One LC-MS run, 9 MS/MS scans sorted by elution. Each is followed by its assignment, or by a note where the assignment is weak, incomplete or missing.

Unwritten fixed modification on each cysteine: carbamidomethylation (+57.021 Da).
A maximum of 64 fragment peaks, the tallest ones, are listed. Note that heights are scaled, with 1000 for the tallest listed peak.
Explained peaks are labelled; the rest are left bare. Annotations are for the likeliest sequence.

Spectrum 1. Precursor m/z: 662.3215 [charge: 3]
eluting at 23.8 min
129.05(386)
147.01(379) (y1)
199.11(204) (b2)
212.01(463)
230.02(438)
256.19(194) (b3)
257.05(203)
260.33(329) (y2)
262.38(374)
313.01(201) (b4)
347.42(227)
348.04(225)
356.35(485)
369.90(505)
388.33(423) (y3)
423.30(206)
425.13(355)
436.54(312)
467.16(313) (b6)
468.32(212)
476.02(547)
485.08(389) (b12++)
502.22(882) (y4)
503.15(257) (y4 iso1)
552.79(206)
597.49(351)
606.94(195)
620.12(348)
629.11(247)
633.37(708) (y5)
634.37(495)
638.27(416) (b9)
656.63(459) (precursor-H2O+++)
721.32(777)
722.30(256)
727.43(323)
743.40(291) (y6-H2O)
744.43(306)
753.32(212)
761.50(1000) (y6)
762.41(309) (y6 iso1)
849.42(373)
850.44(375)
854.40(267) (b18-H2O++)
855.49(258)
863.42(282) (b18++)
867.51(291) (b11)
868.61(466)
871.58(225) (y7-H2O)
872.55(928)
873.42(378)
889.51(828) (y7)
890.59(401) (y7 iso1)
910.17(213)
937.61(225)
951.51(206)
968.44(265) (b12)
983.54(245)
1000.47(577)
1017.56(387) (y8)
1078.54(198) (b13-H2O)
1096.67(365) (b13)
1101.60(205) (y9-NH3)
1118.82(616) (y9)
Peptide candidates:
1) PTGGPGGGGTQTQQQMNQLK, probability 0.99
PTMs: none | Intensity explained: 46% | Bonds covered: 14 of 19 | Taxon: Homo sapiens

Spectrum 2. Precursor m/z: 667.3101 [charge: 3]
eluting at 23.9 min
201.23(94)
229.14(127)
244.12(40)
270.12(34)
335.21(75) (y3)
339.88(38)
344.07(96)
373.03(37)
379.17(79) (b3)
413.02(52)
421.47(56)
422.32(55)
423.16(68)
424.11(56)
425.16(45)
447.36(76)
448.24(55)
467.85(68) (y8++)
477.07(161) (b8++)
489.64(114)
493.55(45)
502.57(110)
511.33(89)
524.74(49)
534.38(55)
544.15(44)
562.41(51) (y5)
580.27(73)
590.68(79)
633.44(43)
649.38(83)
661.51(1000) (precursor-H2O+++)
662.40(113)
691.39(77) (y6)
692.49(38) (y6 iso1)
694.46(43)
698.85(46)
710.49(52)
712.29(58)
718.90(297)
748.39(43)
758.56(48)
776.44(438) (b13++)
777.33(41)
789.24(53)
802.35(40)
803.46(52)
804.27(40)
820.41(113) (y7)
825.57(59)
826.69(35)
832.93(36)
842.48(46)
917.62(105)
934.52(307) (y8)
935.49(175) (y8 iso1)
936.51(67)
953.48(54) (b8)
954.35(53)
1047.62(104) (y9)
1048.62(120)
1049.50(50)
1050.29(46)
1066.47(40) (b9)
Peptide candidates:
1) IQHN[Deamidated]GNCQLNEENLSTK, probability 0.75
2) IQHNGN[Deamidated]CQLNEENLSTK, probability 0.15
Too few site-determining ions to place the modification firmly.
Taxon: Homo sapiens

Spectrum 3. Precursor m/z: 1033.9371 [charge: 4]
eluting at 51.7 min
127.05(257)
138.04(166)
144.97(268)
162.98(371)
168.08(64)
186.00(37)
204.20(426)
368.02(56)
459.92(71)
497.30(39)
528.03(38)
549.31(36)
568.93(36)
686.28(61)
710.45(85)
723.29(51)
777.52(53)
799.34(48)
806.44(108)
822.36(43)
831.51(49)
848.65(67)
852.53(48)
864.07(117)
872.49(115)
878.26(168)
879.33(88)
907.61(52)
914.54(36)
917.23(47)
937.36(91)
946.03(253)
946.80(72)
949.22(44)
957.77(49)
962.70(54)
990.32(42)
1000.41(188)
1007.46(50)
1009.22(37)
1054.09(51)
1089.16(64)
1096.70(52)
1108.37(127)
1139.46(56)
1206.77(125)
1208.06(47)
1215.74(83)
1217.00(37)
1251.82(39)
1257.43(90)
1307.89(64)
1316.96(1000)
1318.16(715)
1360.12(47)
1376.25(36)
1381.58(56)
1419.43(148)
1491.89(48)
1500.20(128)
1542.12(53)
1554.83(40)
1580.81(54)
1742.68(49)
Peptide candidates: no peptide assigned

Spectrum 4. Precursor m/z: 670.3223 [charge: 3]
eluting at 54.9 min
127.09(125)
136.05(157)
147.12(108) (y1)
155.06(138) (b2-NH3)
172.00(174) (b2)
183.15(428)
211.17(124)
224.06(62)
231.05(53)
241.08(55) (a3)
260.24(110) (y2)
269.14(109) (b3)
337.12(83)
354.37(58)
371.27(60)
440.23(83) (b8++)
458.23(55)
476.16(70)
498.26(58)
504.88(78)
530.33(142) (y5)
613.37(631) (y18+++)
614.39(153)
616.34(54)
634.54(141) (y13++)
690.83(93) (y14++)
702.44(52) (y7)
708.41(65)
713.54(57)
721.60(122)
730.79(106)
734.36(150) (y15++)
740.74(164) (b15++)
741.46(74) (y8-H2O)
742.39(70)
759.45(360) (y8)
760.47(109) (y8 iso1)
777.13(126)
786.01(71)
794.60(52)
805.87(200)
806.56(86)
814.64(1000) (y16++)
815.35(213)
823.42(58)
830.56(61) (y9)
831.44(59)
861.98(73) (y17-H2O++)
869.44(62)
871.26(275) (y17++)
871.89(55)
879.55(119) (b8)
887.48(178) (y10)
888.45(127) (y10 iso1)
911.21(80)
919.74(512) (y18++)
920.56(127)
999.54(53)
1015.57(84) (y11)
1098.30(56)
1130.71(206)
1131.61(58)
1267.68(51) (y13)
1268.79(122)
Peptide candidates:
1) GNPICSLHDQGAGGN[Deamidated]GNVLK, probability 0.98
PTMs: deamidation on N15 | Intensity explained: 58% | Bonds covered: 15 of 19 | Taxon: Homo sapiens

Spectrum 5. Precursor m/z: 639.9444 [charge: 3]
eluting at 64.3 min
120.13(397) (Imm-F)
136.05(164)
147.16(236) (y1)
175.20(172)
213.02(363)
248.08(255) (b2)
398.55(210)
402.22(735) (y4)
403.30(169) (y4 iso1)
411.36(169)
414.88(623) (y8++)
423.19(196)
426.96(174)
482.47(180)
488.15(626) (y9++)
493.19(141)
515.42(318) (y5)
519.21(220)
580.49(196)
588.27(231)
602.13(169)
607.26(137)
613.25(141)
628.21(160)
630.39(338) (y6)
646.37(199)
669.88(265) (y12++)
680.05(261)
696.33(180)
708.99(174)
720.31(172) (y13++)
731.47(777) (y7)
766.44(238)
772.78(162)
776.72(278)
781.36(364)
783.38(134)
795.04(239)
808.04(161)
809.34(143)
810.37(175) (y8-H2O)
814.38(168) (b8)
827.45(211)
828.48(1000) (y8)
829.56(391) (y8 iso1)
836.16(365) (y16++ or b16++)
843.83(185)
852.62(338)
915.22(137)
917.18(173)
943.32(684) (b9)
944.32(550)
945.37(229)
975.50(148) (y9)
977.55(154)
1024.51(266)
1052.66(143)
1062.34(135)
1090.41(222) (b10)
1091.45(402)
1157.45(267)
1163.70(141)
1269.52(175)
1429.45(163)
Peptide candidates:
1) SCGSSTPDEFPTDIPGTK with a sodium ion in place of a proton (+21.982 Da); the site is not settled, probability 0.90
Taxon: Homo sapiens

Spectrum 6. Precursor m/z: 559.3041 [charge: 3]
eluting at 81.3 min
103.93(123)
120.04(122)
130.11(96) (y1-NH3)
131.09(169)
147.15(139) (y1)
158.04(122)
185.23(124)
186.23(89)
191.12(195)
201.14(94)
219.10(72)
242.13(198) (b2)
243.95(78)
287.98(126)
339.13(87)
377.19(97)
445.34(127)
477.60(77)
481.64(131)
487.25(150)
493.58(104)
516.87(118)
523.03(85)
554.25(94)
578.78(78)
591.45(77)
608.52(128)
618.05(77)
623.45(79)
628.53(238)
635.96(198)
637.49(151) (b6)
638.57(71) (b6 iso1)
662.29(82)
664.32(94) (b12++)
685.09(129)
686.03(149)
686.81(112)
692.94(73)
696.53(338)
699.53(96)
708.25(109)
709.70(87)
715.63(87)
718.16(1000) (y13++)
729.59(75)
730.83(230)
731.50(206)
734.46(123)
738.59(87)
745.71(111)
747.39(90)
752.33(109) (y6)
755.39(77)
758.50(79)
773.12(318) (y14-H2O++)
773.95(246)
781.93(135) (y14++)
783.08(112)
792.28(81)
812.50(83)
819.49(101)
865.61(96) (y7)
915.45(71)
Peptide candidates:
1) LKAKPVSSLNECTTK, probability 0.35

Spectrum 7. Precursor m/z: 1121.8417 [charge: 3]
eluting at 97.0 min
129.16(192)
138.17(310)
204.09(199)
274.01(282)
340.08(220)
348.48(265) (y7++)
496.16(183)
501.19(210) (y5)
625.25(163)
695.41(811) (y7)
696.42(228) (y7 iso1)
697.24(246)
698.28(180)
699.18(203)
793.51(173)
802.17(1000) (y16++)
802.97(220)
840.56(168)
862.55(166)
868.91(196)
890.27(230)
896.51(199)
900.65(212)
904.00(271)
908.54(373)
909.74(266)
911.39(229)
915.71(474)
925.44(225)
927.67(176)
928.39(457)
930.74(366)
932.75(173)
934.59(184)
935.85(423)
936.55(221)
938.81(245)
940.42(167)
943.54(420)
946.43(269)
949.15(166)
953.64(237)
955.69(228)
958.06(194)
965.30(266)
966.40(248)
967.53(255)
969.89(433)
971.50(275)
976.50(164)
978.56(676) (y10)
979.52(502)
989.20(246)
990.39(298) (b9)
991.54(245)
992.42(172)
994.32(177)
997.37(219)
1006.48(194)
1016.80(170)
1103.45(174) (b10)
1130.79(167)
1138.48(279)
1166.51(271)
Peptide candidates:
1) DPDSN[Deamidated]PYSLLDTSEPEPPVDSEPGEPPPASAR, probability 0.40

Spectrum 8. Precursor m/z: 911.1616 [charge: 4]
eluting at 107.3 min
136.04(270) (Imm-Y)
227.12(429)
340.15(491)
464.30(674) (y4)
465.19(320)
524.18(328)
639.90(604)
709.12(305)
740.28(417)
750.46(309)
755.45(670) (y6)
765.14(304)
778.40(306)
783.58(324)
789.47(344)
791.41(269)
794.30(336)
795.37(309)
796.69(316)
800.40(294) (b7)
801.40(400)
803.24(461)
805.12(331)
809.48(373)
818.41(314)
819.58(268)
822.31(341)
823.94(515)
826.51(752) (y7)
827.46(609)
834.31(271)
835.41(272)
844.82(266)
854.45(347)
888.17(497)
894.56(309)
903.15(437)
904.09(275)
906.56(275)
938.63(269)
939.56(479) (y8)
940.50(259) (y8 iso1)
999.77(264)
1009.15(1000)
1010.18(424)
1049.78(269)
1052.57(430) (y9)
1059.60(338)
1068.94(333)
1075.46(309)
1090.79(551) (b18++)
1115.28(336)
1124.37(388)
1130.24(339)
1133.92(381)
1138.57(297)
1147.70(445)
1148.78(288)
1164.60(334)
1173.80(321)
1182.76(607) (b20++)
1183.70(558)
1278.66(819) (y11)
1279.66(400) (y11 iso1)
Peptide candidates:
1) EHMMDGVTTRTFCGTPDY[Phospho]IAPEIIAYQPYGK, probability 0.50

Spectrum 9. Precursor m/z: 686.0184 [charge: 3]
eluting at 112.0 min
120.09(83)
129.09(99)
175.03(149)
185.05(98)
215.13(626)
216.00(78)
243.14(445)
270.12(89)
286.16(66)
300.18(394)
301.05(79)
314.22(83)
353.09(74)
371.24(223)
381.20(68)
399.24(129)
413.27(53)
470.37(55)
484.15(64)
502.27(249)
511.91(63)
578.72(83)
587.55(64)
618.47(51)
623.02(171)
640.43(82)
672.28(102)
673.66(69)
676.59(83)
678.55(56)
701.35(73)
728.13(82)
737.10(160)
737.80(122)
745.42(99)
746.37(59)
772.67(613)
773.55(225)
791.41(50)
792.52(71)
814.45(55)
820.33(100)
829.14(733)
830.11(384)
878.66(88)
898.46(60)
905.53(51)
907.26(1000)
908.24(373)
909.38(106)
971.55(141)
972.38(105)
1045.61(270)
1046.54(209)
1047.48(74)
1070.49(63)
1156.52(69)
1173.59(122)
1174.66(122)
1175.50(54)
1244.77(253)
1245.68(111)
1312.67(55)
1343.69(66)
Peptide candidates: unknown

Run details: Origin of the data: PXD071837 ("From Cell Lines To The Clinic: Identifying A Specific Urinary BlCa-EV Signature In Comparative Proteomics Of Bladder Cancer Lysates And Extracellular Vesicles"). Sample: Homo sapiens. The sample was digested using trypsin. Acquisition: HCD on Orbitrap Eclipse. The fragment scans are low resolution (about ±0.5 m/z).